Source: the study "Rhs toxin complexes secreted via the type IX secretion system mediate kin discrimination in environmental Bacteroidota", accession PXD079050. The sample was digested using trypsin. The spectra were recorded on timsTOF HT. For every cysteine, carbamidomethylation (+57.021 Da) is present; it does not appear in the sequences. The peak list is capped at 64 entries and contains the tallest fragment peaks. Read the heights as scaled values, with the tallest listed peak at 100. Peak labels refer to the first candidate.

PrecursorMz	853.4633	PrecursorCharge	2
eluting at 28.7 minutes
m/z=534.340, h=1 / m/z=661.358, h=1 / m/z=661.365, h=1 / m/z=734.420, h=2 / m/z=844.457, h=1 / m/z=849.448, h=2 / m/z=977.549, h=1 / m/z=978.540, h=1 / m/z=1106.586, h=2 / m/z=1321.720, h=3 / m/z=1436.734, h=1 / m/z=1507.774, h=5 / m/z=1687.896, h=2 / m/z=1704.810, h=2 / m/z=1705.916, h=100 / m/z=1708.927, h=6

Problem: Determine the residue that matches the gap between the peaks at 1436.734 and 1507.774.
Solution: Gap: 71.040 | Match: alanine (A) | Residue mass: 71.037

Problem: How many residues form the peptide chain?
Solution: 15 amino acid residues.

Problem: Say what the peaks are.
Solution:
m/z 1705.916: precursor
m/z 1507.774: y13
m/z 1321.720: y11
m/z 1106.586: y9
m/z 734.420: y6
m/z 849.448: y7
m/z 661.358: y11^2
m/z 1436.734: y12
m/z 977.549: y8
m/z 534.340: y4
m/z 844.457: precursor-H2O^2

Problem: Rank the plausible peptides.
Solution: VVADSKEKDAEVLFR - 0.99

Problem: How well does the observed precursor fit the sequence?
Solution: From the calculated m/z, 853.4596, an error of +4.3 ppm follows.

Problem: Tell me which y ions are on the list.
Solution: y4, y6, y7, y8, y9, y11, y12 and y13.